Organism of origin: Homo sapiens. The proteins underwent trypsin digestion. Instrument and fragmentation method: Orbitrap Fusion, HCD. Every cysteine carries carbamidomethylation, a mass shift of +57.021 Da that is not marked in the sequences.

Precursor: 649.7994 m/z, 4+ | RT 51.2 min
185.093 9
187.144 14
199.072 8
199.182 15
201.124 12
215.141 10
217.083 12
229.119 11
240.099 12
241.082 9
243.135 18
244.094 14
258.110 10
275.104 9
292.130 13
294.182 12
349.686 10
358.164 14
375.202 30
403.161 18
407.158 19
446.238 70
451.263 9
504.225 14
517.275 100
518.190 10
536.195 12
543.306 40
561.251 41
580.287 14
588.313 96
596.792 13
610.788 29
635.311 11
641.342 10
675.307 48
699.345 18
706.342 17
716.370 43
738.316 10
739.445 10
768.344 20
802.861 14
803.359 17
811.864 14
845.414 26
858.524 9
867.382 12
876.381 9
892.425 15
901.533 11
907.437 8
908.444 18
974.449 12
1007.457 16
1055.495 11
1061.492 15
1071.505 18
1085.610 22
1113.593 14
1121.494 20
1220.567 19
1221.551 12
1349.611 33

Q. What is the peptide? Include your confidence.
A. VFHHNAWDNVEWSEEQAAAAER
Probability: 0.99

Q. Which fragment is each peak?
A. 375.202: y3, 446.238: y4, 517.275: y5, 588.313: y6, 716.370: y7, 845.414: y8, 974.449: y9, 1061.492: y10, 635.311: b5, 706.342: b6, 892.425: b7, 1007.457: b8, 504.225: b8++, 1121.494: b9, 561.251: b9++, 1220.567: b10, 610.788: b10++, 1349.611: b11, 675.307: b11++, 768.344: b12++, 811.864: b13++, 876.381: b14++, 699.345: y7-NH3, 349.686: y7-H2O++, 802.861: b13-H2O++, 803.359: b13-NH3++, 867.382: b14-H2O++, 199.072: int(SE-H2O), 201.124: int(VE-CO), 217.083: int(SE), 229.119: int(VE), 240.099: int(EQ-H2O), 258.110: int(EQ), 403.161: int(EWS)